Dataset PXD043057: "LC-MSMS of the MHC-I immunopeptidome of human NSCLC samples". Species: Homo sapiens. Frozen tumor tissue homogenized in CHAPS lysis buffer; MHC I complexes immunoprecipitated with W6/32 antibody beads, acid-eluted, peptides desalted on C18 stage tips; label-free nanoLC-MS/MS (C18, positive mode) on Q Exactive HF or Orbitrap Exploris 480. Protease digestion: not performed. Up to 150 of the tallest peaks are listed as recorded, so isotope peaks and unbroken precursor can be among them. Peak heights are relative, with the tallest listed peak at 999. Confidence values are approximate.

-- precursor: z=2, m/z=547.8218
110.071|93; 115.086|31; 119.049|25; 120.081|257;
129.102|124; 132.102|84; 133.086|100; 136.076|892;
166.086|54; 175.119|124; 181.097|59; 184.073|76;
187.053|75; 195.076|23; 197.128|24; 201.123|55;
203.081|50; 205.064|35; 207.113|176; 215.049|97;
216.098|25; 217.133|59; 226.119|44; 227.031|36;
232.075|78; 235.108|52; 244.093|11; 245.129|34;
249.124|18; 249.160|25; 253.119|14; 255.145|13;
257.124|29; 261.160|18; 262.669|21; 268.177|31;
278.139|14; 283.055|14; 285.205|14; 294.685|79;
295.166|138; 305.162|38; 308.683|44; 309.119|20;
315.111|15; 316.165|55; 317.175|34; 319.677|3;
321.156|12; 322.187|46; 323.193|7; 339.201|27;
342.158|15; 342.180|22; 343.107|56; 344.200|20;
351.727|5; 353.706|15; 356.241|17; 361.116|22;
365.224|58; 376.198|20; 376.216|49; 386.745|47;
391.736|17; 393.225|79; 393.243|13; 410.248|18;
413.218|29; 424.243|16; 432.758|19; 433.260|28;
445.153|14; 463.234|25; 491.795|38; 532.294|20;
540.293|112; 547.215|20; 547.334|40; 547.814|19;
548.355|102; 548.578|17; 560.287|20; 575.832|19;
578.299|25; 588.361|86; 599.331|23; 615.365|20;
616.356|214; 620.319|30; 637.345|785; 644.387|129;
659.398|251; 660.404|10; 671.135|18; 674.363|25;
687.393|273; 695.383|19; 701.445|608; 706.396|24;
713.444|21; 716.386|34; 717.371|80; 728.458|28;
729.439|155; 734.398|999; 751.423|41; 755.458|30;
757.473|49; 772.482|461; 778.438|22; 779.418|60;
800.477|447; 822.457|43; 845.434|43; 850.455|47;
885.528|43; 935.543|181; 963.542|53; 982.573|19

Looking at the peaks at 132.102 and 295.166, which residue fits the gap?
A difference of 163.064 is observed; it matches tyrosine (Y), residue mass 163.063.

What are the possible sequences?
{"KRAPYIAYL": "99%"}

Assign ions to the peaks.
mz,ion
132.102,y1
295.166,y2
285.205,b2
356.241,b3
616.356,b5
308.683,b5^2
729.439,b6
365.224,b6^2
800.477,b7
963.542,b8
268.177,b2-NH3
599.331,b5-NH3
391.736,b7-H2O^2
588.361,a5
701.445,a6
772.482,a7
935.543,a8
136.076,imm(Y)

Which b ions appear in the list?
b2, b3, b5, b6, b7 and b8.

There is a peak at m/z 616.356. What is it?
At m/z 616.356 the ion is b5, which denotes the first 5 residues (KRAPY), charge 1+.

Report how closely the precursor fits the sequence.
From the calculated m/z, 547.8215, an error of +0.6 ppm follows.